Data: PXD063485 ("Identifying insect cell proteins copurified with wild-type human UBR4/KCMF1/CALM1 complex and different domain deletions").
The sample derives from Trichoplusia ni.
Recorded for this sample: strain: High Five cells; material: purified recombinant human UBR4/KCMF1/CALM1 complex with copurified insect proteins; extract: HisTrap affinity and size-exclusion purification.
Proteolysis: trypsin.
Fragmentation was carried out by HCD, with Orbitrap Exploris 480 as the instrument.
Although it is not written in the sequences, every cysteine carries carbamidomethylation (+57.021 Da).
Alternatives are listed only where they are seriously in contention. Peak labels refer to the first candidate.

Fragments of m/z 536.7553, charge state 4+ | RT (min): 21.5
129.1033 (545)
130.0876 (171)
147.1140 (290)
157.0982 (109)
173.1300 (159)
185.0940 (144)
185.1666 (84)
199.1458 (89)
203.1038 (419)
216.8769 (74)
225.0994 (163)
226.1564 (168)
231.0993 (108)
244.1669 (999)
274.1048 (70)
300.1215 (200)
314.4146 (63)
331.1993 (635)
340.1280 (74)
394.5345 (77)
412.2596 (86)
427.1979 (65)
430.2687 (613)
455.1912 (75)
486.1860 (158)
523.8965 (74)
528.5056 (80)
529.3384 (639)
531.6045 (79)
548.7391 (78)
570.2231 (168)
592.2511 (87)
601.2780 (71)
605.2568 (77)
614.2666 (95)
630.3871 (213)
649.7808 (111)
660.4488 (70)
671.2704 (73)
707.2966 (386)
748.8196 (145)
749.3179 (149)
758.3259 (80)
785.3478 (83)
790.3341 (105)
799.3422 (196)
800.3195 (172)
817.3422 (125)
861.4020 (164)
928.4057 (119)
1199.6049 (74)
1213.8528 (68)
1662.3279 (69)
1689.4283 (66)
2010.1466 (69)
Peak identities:
147.11  y1 +K
244.17  y2 +P
331.20  y3 +S
430.27  y4 +V
529.34  y5 +V
630.39  y6 +T
231.10  b2 +TE
455.19  b4 +SH
570.22  b5 +D
671.27  b6 +T
800.32  b7 +E
928.41  b8 +K
614.27  b11++ +PSD
649.78  b12++ +A
707.30  b13++ +D
129.10  y1-H2O
130.09  y1-NH3
226.16  y2-H2O
157.10  y3-H2O++
412.26  y4-H2O
1199.60  y12-NH3
300.12  b3-H2O
605.26  b11-H2O++
748.82  b14-H2O++
749.32  b14-NH3++
799.34  b15-H2O++
203.10  a2
427.20  a4
185.09  internal PS
199.15  internal VV
225.10  internal SH
274.10  internal SDA
340.13  internal SHD
486.19  internal PSDAD
Call: TESHDTEKPSDADTTVVSPK
Assignment confidence: near certain, 99%
Elemental formula: C88H142N24O38 | Calculated mass: 2142.9917 Da | Error: +0.2 ppm | Matched intensity: 81% | Protein match: Venom dipeptidyl peptidase 4 (LOC113501552, A0A7E5WD01)